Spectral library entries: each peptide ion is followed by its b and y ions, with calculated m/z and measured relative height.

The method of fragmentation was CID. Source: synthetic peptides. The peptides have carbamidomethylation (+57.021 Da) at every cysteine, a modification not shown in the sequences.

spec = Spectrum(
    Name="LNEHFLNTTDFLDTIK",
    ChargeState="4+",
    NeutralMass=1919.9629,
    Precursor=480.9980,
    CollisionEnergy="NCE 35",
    mz=np.array([593.280, 666.815, 589.356, 368.716, 584.298, 476.271, 361.245, 295.181, 527.277, 736.424, 851.451, 535.767, 426.229, 485.243, 640.840, 641.304, 147.113, 494.236, 603.300, 377.698, 260.197, 723.357, 228.134, 434.719, 565.286, 780.870, 847.425, 247.622, 714.374, 522.272, 181.126, 754.388, 868.431, 1185.553, 782.904, 1167.589, 887.936]),
    int=np.array([100, 73, 24, 14, 11, 10, 7, 6, 6, 5, 4, 3, 3, 3, 3, 3, 3, 2, 2, 2, 2, 2, 2, 2, 1, 1, 1, 1, 1, 1, 1, 1, 1, 1, 1, 1, 1]),
    assignment=["b(10)++", "b(11)++", "y(5)", "y(6)++", "y(10)++", "y(4)", "y(3)", "y(5)++", "y(9)++", "y(6)", "y(7)", "b(9)++", "y(7)++", "b(8)++", "y(11)++", "b(5)", "y(1)", "b(4)", "y(15)+++", "b(6)++", "y(2)", "b(12)++", "b(2)", "b(7)++", "y(14)+++", "b(13)++", "y(14)++", "b(4)++", "y(12)++", "y(13)+++", "y(3)++", "b(6)", "b(7)", "b(10)", "y(13)++", "y(10)", "b(15)++"]
)

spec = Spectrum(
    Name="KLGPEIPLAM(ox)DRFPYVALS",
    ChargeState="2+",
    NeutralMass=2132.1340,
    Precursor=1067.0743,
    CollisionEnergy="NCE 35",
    mz=np.array([1014.553, 1495.761, 638.387, 922.492, 952.525, 958.011, 1181.623, 917.974, 946.485, 848.524, 1003.027, 1484.793, 872.958, 1608.845, 1285.625, 1214.587, 919.561, 649.356, 525.303, 748.384, 1337.725, 796.424, 1834.941, 1398.709, 791.427, 869.448, 735.440, 669.366, 742.900, 552.303, 804.926, 1891.962, 460.284, 643.316, 1737.888, 1915.015, 396.261, 1581.846, 1744.909, 534.280, 1843.978, 591.315, 1067.552, 389.239]),
    int=np.array([100, 80, 34, 32, 30, 23, 19, 18, 14, 11, 11, 9, 8, 8, 7, 7, 6, 6, 5, 4, 4, 4, 3, 3, 3, 2, 2, 2, 2, 2, 1, 1, 1, 1, 1, 1, 1, 1, 1, 1, 1, 1, 1, 1]),
    assignment=["b(18)++", "y(13)", "b(6)", "b(16)++", "y(8)", "b(17)++", "b(11)", "y(16)++", "y(17)++", "b(8)", "y(18)++", "b(13)", "b(15)++", "y(14)", "y(11)", "y(10)", "b(9)", "y(6)", "b(5)", "y(13)++", "b(12)", "y(7)", "y(16)", "y(12)", "b(14)++", "y(15)++", "b(7)", "b(12)++", "b(13)++", "y(5)", "y(14)++", "y(17)", "b(9)++", "y(11)++", "y(15)", "b(17)", "b(4)", "b(14)", "b(15)", "y(9)++", "b(16)", "b(11)++", "y(9)", "y(4)"]
)

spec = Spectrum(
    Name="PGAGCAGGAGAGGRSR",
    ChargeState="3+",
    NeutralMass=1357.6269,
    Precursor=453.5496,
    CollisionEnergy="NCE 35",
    mz=np.array([631.294, 602.784, 603.332, 567.265, 423.220, 538.754, 443.171, 155.081, 226.119, 514.208, 458.739, 549.249, 283.140, 532.295, 394.710, 592.765, 418.252, 366.199, 330.680, 756.309, 175.119, 628.251, 475.274, 262.151, 302.170, 571.229, 660.354, 699.288, 266.651, 238.140, 731.391, 827.346, 941.389, 788.412, 916.471]),
    int=np.array([100, 59, 59, 42, 19, 17, 5, 5, 4, 3, 3, 2, 2, 2, 2, 1, 1, 1, 1, 1, 1, 1, 1, 1, 1, 1, 1, 1, 1, 1, 1, 1, 1, 1, 1]),
    assignment=["y(15)++", "y(14)++", "y(6)", "y(13)++", "y(10)++", "y(12)++", "b(5)", "b(2)", "b(3)", "b(6)", "y(11)++", "b(14)++", "b(4)", "y(5)", "y(9)++", "b(15)++", "y(3)", "y(8)++", "y(7)++", "b(10)", "y(1)", "b(8)", "y(4)", "y(2)", "y(6)++", "b(7)", "y(7)", "b(9)", "y(5)++", "y(4)++", "y(8)", "b(11)", "b(13)", "y(9)", "y(11)"]
)

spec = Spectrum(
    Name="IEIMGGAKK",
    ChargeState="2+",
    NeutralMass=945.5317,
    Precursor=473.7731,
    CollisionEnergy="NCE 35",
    mz=np.array([704.412, 243.134, 591.328, 460.288, 356.218, 352.710, 417.231, 833.455, 800.433, 672.339, 403.266, 147.113, 487.258, 275.208, 544.280, 601.301, 346.245, 296.168, 400.720, 230.648, 202.137]),
    int=np.array([100, 49, 38, 24, 14, 11, 11, 10, 5, 4, 3, 2, 1, 1, 1, 1, 1, 1, 1, 1, 1]),
    assignment=["y(7)", "b(2)", "y(6)", "y(5)", "b(3)", "y(7)++", "y(8)++", "y(8)", "b(8)", "b(7)", "y(4)", "y(1)", "b(4)", "y(2)", "b(5)", "b(6)", "y(3)", "y(6)++", "b(8)++", "y(5)++", "y(4)++"]
)

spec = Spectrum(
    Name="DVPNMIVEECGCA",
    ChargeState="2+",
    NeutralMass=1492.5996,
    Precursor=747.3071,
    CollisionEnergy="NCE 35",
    mz=np.array([725.223, 769.391, 824.291, 670.323, 898.434, 596.180, 937.375, 1027.476, 557.239, 467.138, 1068.416, 1187.507, 1244.529, 307.107, 1279.512, 426.198, 250.086, 312.155, 1182.459, 215.103]),
    int=np.array([100, 74, 58, 52, 18, 16, 14, 12, 9, 7, 5, 4, 2, 1, 1, 1, 1, 1, 1, 1]),
    assignment=["y(6)", "b(7)", "y(7)", "b(6)", "b(8)", "y(5)", "y(8)", "b(9)", "b(5)", "y(4)", "y(9)", "b(10)", "b(11)", "y(3)", "y(11)", "b(4)", "y(2)", "b(3)", "y(10)", "b(2)"]
)

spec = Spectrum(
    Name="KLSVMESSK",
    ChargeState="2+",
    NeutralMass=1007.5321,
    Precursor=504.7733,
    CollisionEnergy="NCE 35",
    mz=np.array([767.360, 880.444, 581.260, 321.177, 862.434, 688.370, 680.328, 242.186, 431.721, 450.219, 428.287, 775.402, 559.327, 329.218, 234.145, 147.113, 388.205, 384.184, 280.167, 291.134]),
    int=np.array([100, 94, 15, 13, 12, 12, 9, 8, 5, 5, 5, 4, 4, 3, 3, 2, 2, 1, 1, 1]),
    assignment=["y(7)", "y(8)", "y(5)", "y(3)", "b(8)", "b(6)", "y(6)", "b(2)", "b(8)++", "y(4)", "b(4)", "b(7)", "b(5)", "b(3)", "y(2)", "y(1)", "b(7)++", "y(7)++", "b(5)++", "y(5)++"]
)

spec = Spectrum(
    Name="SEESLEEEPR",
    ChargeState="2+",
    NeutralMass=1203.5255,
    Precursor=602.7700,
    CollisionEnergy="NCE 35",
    mz=np.array([659.299, 859.416, 988.458, 272.172, 530.257, 933.368, 401.214, 546.241, 217.082, 772.384, 804.326, 494.733, 675.283, 346.124, 433.157, 559.254, 1030.421, 386.695, 175.119, 330.153, 1117.501]),
    int=np.array([100, 57, 53, 49, 45, 39, 36, 31, 23, 23, 23, 22, 21, 19, 8, 2, 2, 1, 1, 1, 1]),
    assignment=["y(5)", "y(7)", "y(8)", "y(2)", "y(4)", "b(8)", "y(3)", "b(5)", "b(2)", "y(6)", "b(7)", "y(8)++", "b(6)", "b(3)", "b(4)", "y(9)++", "b(9)", "y(6)++", "y(1)", "y(5)++", "y(9)"]
)

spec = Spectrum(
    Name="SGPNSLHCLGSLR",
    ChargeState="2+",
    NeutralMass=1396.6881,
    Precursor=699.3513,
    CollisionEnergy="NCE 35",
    mz=np.array([842.430, 627.325, 705.371, 955.514, 432.257, 1042.546, 655.835, 966.446, 545.341, 521.777, 853.362, 1023.468, 693.331, 556.273, 1223.584, 1156.589, 375.235, 1110.500, 578.798, 512.237, 356.156, 443.188, 288.203, 421.719, 555.753, 612.296, 242.114, 478.261, 347.169, 353.189, 1253.642, 427.185]),
    int=np.array([100, 70, 36, 29, 21, 18, 17, 16, 14, 10, 8, 5, 5, 5, 4, 4, 3, 3, 3, 3, 2, 2, 2, 2, 1, 1, 1, 1, 1, 1, 1, 1]),
    assignment=["y(7)", "y(11)++", "y(6)", "y(8)", "y(4)", "y(9)", "y(12)++", "b(9)", "y(5)", "y(9)++", "b(8)", "b(10)", "b(7)", "b(6)", "b(12)", "y(10)", "y(3)", "b(11)", "y(10)++", "b(10)++", "b(4)", "b(5)", "y(2)", "y(7)++", "b(11)++", "b(12)++", "b(3)", "y(8)++", "b(7)++", "y(6)++", "y(11)", "b(8)++"]
)

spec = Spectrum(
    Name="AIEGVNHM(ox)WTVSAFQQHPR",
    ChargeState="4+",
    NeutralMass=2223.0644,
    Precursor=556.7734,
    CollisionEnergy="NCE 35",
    mz=np.array([665.348, 706.835, 547.597, 585.611, 585.804, 485.746, 272.172, 185.128, 535.281, 721.363, 501.910, 175.119, 442.230, 470.261, 537.289, 678.844, 671.316, 618.634, 269.148, 314.171, 324.167, 409.231, 371.193, 812.416, 452.898, 718.350, 627.800, 406.712, 434.703, 584.304, 651.641, 752.362, 271.477, 883.453, 357.189, 780.369, 868.398, 927.447, 295.156, 361.185, 877.913, 908.428, 390.872, 333.178, 205.119, 1054.477, 1155.525, 955.958, 222.454, 1069.554, 1020.479]),
    int=np.array([100, 93, 90, 74, 74, 60, 49, 46, 45, 29, 28, 25, 22, 21, 20, 20, 19, 18, 13, 11, 9, 9, 8, 8, 8, 7, 7, 6, 6, 5, 5, 5, 4, 4, 4, 4, 4, 3, 3, 3, 3, 2, 2, 1, 1, 1, 1, 1, 1, 1, 1]),
    assignment=["y(5)", "b(13)++", "y(13)+++", "y(14)+++", "y(10)++", "y(8)++", "y(2)", "b(2)", "y(9)++", "b(7)", "y(12)+++", "y(1)", "y(7)++", "b(5)", "y(4)", "y(11)++", "b(12)++", "y(15)+++", "y(4)++", "b(3)", "y(8)+++", "y(3)", "b(4)", "y(6)", "y(11)+++", "y(18)+++", "b(11)++", "y(6)++", "b(8)++", "b(6)", "b(17)+++", "y(12)++", "y(6)+++", "y(7)", "y(9)+++", "b(14)++", "b(8)", "y(15)++", "y(7)+++", "b(7)++", "y(14)++", "b(16)++", "y(10)+++", "y(5)++", "y(3)++", "b(9)", "b(10)", "y(16)++", "y(5)+++", "y(9)", "y(17)++"]
)

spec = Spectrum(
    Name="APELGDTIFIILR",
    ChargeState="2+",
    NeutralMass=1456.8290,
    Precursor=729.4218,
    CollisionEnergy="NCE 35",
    mz=np.array([1047.620, 661.440, 1160.704, 693.903, 875.571, 990.598, 774.524, 1289.746, 401.287, 298.140, 411.224, 797.404, 1057.556, 288.203, 1170.641, 944.472, 468.245, 684.320, 1283.725, 645.377, 1386.799, 524.313, 387.765, 580.856]),
    int=np.array([100, 47, 43, 34, 33, 28, 22, 19, 18, 13, 10, 9, 8, 6, 5, 5, 4, 4, 3, 1, 1, 1, 1, 1]),
    assignment=["y(9)", "y(5)", "y(10)", "y(12)++", "y(7)", "y(8)", "y(6)", "y(11)", "y(3)", "b(3)", "b(4)", "b(8)", "b(10)", "y(2)", "b(11)", "b(9)", "b(5)", "b(7)", "b(12)", "y(11)++", "y(12)", "y(9)++", "y(6)++", "y(10)++"]
)

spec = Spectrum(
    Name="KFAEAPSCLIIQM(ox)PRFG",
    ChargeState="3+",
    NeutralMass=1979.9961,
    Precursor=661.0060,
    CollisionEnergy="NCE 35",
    mz=np.array([753.378, 753.384, 476.250, 476.262, 623.297, 615.831, 864.440, 751.356, 559.289, 547.287, 644.340, 625.823, 879.955, 502.747, 1117.571, 679.860, 432.723, 1004.487, 489.266, 891.403, 977.524, 926.958, 376.181, 717.865, 223.108, 853.424, 801.905, 1230.655, 379.209, 953.489, 312.152, 347.208, 446.205, 731.372, 669.339, 276.171, 1090.608, 366.190, 1358.714, 274.147, 1337.670, 190.108]),
    int=np.array([100, 100, 81, 81, 46, 43, 43, 42, 40, 21, 19, 16, 14, 14, 13, 13, 12, 12, 11, 9, 9, 8, 6, 5, 4, 3, 3, 2, 2, 2, 2, 1, 1, 1, 1, 1, 1, 1, 1, 1, 1, 1]),
    assignment=["b(13)++", "y(13)++", "b(4)", "y(4)", "y(5)", "b(11)++", "y(7)", "y(6)", "b(10)++", "b(5)", "b(6)", "y(10)++", "b(15)++", "b(9)++", "b(10)", "b(12)++", "y(7)++", "b(9)", "y(8)++", "b(8)", "y(8)", "y(16)++", "y(6)++", "y(12)++", "y(2)", "y(15)++", "b(14)++", "b(11)", "y(3)", "b(16)++", "y(5)++", "b(3)", "b(8)++", "b(7)", "y(11)++", "b(2)", "y(9)", "b(7)++", "b(12)", "b(5)++", "y(11)", "y(3)++"]
)

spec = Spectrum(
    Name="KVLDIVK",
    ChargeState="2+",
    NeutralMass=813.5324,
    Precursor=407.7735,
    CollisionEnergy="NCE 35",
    mz=np.array([686.445, 587.376, 359.265, 668.434, 456.282, 147.113, 569.366, 474.292, 246.181, 228.171, 341.255, 343.726, 294.192, 237.650]),
    int=np.array([100, 71, 39, 27, 25, 17, 6, 6, 5, 4, 2, 1, 1, 1]),
    assignment=["y(6)", "y(5)", "y(3)", "b(6)", "b(4)", "y(1)", "b(5)", "y(4)", "y(2)", "b(2)", "b(3)", "y(6)++", "y(5)++", "y(4)++"]
)

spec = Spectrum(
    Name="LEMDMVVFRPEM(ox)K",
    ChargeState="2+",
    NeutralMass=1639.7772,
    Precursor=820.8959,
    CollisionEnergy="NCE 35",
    mz=np.array([922.482, 1121.548, 699.833, 676.345, 520.244, 1021.550, 1347.644, 576.799, 1152.590, 719.310, 489.201, 764.354, 1494.679, 620.242, 294.148, 965.447, 634.312, 1267.617, 374.174, 1398.658, 243.134, 674.325, 561.278, 747.843, 823.413, 412.210, 461.744, 511.279, 423.191, 1218.601]),
    int=np.array([100, 97, 86, 60, 51, 48, 32, 30, 29, 29, 28, 19, 18, 16, 12, 11, 11, 9, 7, 7, 7, 7, 5, 3, 3, 2, 1, 1, 1, 1]),
    assignment=["y(7)", "b(9)", "y(11)++", "y(5)", "y(4)", "y(8)", "b(11)", "y(9)++", "y(9)", "b(6)", "b(4)", "y(12)++", "b(12)", "b(5)", "y(2)", "b(8)", "y(10)++", "y(10)", "b(3)", "y(11)", "b(2)", "b(11)++", "b(9)++", "b(12)++", "y(6)", "y(6)++", "y(7)++", "y(8)++", "y(3)", "b(10)"]
)